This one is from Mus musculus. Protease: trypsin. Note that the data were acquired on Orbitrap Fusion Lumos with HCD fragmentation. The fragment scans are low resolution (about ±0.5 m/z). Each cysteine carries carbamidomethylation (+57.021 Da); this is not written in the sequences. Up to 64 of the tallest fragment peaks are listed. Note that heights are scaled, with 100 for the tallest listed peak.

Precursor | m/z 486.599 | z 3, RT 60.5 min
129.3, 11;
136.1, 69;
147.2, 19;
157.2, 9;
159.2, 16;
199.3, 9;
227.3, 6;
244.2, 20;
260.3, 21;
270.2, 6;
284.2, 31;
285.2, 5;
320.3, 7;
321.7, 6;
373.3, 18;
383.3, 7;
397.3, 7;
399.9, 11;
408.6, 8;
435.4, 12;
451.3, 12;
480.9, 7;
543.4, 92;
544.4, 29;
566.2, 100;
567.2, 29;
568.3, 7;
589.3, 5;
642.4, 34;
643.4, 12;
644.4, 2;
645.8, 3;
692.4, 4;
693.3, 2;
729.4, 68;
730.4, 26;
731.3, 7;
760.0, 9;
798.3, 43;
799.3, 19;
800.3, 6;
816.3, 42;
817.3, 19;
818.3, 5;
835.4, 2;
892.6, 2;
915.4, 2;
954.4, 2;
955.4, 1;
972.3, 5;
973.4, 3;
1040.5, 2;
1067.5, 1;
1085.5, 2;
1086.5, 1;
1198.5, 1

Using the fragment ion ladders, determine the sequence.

With m/z 486.599 and charge 3+, the precursor has a neutral mass of 1456.775 Da.

y ladder as read from the C-terminus, with water plus a proton (19.018) as the base:
y1 147.2: +128.2 = K/Q
y2 260.3: +113.1 = L/I
y3 373.3: +113.0 = L/I
y5 543.4: +170.1 = possibly A + V, or G + L/I
y6 642.4: +99.0 = V
y8 892.6: +250.2 = possibly H + L/I, or S + Y
The gap from the last y ion to the whole peptide (MH+) is 565.2, which corresponds to unidentified residues

Stepping through the b ions from the N-terminus, beginning from a proton (1.007):
b2 320.3: +319.3 = possibly R + Y
b3 451.3: +131.0 = M
b4 566.2: +114.9 = D
b5 729.4: +163.2 = Y
b6 816.3: +86.9 = S
b7 915.4: +99.1 = V
b8 972.3: +56.9 = G
b9 1085.5: +113.2 = L/I
b10 1198.5: +113.0 = L/I
Remaining mass between the last b ion and MH+ - H2O: 241.3 = possibly K/Q + L/I

These steps get as far as (319.3 Da)MDYSVGLLL(K/Q), leaving the gaps open. Each L may be isoleucine.

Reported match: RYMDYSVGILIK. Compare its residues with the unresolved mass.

The gap of 319.3 is RY, calculated 319.164.
Whole peptide: calculated 1456.775 Da, measured 1456.775.

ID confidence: 0.99
Fragment annotation: 566.2 [b4] | 543.4 [y5] | 136.1 [immonium Y] | 729.4 [b5] | 798.3 [b6-H2O] | 816.3 [b6] | 642.4 [y6] | 567.2 [b4 iso1] | 544.4 [y5 iso1] | 730.4 [b5 iso1] | 260.3 [y2] | 147.2 [y1] | 817.3 [b6 iso1] | 799.3 [b6-H2O iso1] | 373.3 [y3] | 643.4 [y6 iso1] | 451.3 [b3] | 399.9 [b6-H2O++] | 129.3 [a1] | 408.6 [b6++] | 480.9 [parent-H2O+++] | 320.3 [b2] | 321.7 [y6++] | 972.3 [b8] | 973.4 [b8 iso1] | 1085.5 [b9] | 915.4 [b7] | 892.6 [y8] | 1198.5 [b10] | 1086.5 [b9 iso1]